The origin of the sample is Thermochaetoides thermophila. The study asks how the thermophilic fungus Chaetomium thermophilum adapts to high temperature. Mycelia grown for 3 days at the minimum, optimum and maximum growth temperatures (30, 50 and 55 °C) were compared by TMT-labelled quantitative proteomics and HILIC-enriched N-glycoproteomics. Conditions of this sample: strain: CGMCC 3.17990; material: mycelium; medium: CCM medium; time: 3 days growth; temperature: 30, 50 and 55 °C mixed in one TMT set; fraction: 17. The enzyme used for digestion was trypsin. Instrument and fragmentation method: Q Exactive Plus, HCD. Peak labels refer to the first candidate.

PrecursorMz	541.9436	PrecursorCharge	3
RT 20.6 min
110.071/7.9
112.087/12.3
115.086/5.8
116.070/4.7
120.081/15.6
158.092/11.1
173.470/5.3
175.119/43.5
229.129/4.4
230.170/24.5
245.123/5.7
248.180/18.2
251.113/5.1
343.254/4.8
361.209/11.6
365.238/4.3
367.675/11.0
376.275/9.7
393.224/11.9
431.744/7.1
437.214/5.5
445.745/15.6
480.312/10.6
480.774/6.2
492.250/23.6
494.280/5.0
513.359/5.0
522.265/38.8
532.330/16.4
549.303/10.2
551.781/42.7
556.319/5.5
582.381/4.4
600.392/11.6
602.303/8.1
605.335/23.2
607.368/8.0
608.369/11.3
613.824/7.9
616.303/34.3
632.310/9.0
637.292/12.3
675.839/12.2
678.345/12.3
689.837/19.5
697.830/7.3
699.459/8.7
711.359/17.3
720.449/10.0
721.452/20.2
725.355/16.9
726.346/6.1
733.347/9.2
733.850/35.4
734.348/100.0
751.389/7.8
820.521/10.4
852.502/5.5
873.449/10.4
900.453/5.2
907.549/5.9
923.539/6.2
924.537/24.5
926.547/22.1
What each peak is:
112.087  imm. R-NH3
120.081  imm. F
158.092  y1-NH3
175.119  y1
229.129  y2-NH3
230.170  cleaved tag
361.209  b1
367.675  y6++
393.224  y3
437.214  y7-NH3++
445.745  b5++
492.250  b2
522.265  y4
551.781  b7++
605.335  b3
616.303  b8++
632.310  y10++
637.292  y5
689.837  b9++
725.355  b10++
734.348  y6
873.449  b5-NH3
ID: [TMT6plex]-MMLERPDEFAR
Confidence: 0.99
Modified residues: a TMT 6/10/11-plex tag on the N-terminus | Chemical formula: C67[13C]4H115N18[15N]O20S2 | Precursor error: -1.4 ppm | Share of listed intensity explained: 55% | Cleavages seen: 9 of 10 | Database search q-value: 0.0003 | Species: Chaetomium thermophilum